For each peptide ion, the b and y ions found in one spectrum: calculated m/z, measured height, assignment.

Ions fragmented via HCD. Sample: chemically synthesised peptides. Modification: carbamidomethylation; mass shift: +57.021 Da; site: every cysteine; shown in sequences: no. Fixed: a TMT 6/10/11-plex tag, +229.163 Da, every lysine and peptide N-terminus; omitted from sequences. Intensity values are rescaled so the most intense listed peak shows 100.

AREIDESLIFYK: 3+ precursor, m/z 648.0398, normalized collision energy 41
229.158	9	b2 2+
293.679	13	b3 2+
301.207	5	b1
350.221	2	b4 2+
376.276	100	y1
407.735	94	b5 2+
457.308	3	b2
472.256	40	b6 2+
515.772	71	b7 2+
539.339	95	y2
572.314	37	b8 2+
586.351	3	b3
628.856	12	b9 2+
686.407	98	y3
699.435	2	b4
799.492	27	y4
814.462	32	b5
912.576	5	y5
943.505	15	b6
999.608	4	y6
1030.537	34	b7
1128.650	4	y7
1143.621	24	b8
1256.705	5	b9
1403.773	2	b10

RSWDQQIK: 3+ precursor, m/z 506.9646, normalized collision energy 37
193.639	3	b1 2+
237.155	6	b2 2+
245.184	1	y2 2+
330.195	3	b3 2+
376.276	42	y1
386.271	2	b1
387.708	100	b4 2+
451.738	10	b5 2+
489.360	27	y2
515.767	16	b6 2+
572.309	3	b7 2+
617.418	10	y3
659.383	3	b3
745.477	19	y4
774.410	15	b4
860.504	2	y5
902.468	5	b5
1030.527	5	b6
1143.611	2	b7

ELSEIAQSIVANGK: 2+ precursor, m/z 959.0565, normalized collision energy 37
359.213	61	b1
376.276	49	y1
433.297	37	y2
472.297	33	b2
547.340	37	y3
559.329	29	b3
618.377	59	y4
688.371	100	b4
717.446	42	y5
801.456	55	b5
830.530	17	y6
872.493	45	b6
917.562	31	y7
1000.551	32	b7
1045.620	18	y8
1087.583	26	b8
1116.657	30	y9
1200.667	9	b9
1229.741	11	y10
1299.736	15	b10
1358.784	5	y11
1370.773	7	b11
1445.816	8	y12
1484.816	4	b12
1541.837	3	b13
1558.900	6	y13

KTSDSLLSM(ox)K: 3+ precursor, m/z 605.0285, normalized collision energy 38
294.218	4	b1 2+
305.675	3	y3 2+
344.742	4	b2 2+
376.276	32	y1
388.258	4	b3 2+
445.771	100	b4 2+
489.287	51	b5 2+
545.829	69	b6 2+
587.428	3	b1
602.371	49	b7 2+
610.343	18	y3
645.887	19	b8 2+
719.405	1	b9 2+
723.427	5	y4
836.511	1	y5
890.535	5	b4
923.543	4	y6
977.567	5	b5
1090.651	7	b6
1203.735	3	b7
1437.802	1	b9

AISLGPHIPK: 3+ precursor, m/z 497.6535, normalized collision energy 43
237.168	2	y2 2+
293.710	1	y3 2+
301.207	10	b1
376.276	25	y1
414.291	11	b2
439.276	17	y6 2+
453.274	6	b7 2+
473.328	100	y2
495.819	1	y7 2+
501.323	34	b3
586.413	10	y3
614.407	14	b4
671.429	96	b5
768.482	3	b6
877.546	2	y6
905.541	2	b7

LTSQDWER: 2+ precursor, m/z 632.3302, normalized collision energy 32
175.119	62	y1
304.162	4	y2
343.254	25	b1
444.302	11	b2
490.241	100	y3
531.334	6	b3
605.268	3	y4
659.393	9	b4
733.326	2	y5
774.419	82	b5
820.358	5	y6
921.406	18	y7
960.499	11	b6
1089.541	15	b7

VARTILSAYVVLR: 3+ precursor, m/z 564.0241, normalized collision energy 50
175.119	100	y1
278.692	15	b3 2+
288.203	16	y2
329.239	31	b1
385.758	4	b5 2+
387.271	7	y3
400.276	22	b2
442.300	4	b6 2+
485.816	23	b7 2+
486.340	13	y4
521.335	18	b8 2+
556.377	3	b3
602.866	7	b9 2+
649.403	9	y5
657.424	2	b4
720.440	6	y6
807.472	15	y7
920.556	12	y8
970.625	8	b7
1033.641	3	y9
1041.662	10	b8
1134.688	4	y10
1204.725	4	b9

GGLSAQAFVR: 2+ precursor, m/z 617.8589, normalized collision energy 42
175.119	100	y1
274.187	12	y2
287.192	12	b1
344.213	18	b2
421.256	7	y3
457.297	21	b3
492.293	8	y4
544.329	38	b4
615.366	32	b5
620.352	3	y5
691.389	5	y6
743.425	39	b6
778.421	6	y7
814.462	28	b7
891.505	2	y8
948.526	4	y9
961.530	7	b8

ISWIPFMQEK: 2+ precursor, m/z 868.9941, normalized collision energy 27
343.254	36	b1
376.276	17	y1
430.286	17	b2
504.773	4	y6 2+
505.318	6	y2
561.315	2	y7 2+
616.366	37	b3
633.377	7	y3
729.450	100	b4
764.417	5	y4
826.502	1	b5
911.486	3	y5
973.571	3	b6
1008.539	91	y6
1104.611	3	b7
1121.623	10	y7
1232.670	2	b8
1307.702	5	y8
1361.713	4	b9
1394.734	17	y9

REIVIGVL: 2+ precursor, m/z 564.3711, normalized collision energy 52
132.102	39	y1
231.170	13	y2
364.237	42	b4 2+
386.271	76	b1
420.779	13	b5 2+
449.290	8	b6 2+
515.314	100	b2
628.398	95	b3
727.466	58	b4
840.550	13	b5
897.572	16	b6

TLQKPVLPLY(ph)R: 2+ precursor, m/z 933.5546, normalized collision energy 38
175.119	63	y1
331.218	33	b1
418.149	12	y2
444.302	30	b2
563.373	19	b6 2+
572.361	34	b3
619.915	53	b7 2+
628.285	69	y4
647.878	13	y8 2+
724.984	19	b9 2+
741.370	25	y5
768.449	24	y10 2+
929.618	52	b4
937.491	100	y7
1125.740	20	b6

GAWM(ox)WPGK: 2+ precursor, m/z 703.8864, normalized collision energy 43
287.192	27	b1
358.229	53	b2
376.276	24	y1
433.297	12	y2
530.350	100	y3
544.308	36	b3
691.344	16	b4
716.429	11	y4
877.423	6	b5
1031.497	1	b7

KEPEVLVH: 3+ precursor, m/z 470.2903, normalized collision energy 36
156.077	60	y1
255.145	5	y2
294.218	1	b1 2+
358.739	10	b2 2+
407.265	3	b3 2+
471.787	100	b4 2+
521.321	68	b5 2+
577.863	33	b6 2+
587.428	2	b1
627.397	3	b7 2+
716.471	4	b2
942.566	7	b4
1041.635	6	b5
1154.719	3	b6